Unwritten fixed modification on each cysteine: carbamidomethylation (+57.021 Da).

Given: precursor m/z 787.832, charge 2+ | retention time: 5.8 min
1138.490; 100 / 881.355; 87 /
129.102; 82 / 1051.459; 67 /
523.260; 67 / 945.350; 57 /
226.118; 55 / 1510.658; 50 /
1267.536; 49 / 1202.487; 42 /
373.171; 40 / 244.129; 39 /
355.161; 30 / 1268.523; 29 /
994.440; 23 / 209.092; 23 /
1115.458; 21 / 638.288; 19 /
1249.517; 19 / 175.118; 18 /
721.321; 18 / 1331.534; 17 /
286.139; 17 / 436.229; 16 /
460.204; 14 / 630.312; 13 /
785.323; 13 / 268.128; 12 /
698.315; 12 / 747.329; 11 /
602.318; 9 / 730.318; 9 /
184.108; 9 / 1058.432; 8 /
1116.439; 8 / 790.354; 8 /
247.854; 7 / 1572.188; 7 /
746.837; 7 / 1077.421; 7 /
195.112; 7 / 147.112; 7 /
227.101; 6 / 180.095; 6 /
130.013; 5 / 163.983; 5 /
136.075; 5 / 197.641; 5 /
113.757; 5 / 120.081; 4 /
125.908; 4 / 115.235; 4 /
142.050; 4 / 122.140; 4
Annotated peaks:
y1 +R: 175.12
y4 +GGF: 436.23
y5 +S: 523.26
y6 +D: 638.29
y7 +M(+15.99): 785.32
y8 +C: 945.35
y9 +I: 1058.43
y10 +G: 1115.46
y11 +S: 1202.49
y12 +E: 1331.53
y13^2 +K: 730.32
b2 +DK: 244.13
b3 +E: 373.17
b4 +S: 460.20
b6 +GI: 630.31
y7-CH4SO: 721.32
y8-CH4SO: 881.36
y9-CH4SO: 994.44
y10-CH4SO: 1051.46
y11-CH4SO: 1138.49
y12-CH4SO: 1267.54
y13-CH4SO^2: 698.32
b2-H2O: 226.12
b2-NH3: 227.10
b3-H2O: 355.16
a6: 602.32
immonium F: 120.08
Top candidate: DKESGICM(+15.99)DSGGFR (0.99)
Calculated mass: 1573.6501 Da
Backbone bonds with an ion: 11 of 13
Neutral mass: 1573.649 Da
Residues the ladder does not order: G11-F13

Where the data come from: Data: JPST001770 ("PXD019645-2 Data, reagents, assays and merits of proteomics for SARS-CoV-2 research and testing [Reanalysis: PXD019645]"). Digest: trypsin. Mass spectrometer: Orbitrap Fusion Lumos.